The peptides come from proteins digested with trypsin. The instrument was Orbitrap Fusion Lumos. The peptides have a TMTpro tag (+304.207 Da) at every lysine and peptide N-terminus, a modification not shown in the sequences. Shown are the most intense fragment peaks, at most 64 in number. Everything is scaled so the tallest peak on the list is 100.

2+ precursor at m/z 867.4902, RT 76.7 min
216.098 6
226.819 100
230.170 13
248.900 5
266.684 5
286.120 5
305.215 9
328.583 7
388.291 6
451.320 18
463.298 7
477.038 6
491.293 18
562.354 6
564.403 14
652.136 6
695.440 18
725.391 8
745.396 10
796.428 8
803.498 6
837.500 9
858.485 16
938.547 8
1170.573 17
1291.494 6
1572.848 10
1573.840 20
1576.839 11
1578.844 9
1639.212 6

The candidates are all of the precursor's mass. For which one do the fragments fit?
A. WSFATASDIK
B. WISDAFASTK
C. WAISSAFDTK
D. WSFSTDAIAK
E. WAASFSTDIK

Option: A; peptide: WSFATASDIK. b and y ions matched in the spectrum: 8 for A, 2 for B, 2 for C, 3 for D and 4 for E.

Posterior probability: 0.99
Peak identities:
451.320,y1
564.403,y2
837.500,y5
938.547,y6
491.293,b1
725.391,b3
796.428,b4
1170.573,b8
463.298,a1
858.485,prec-H2O++
305.215,cleaved tag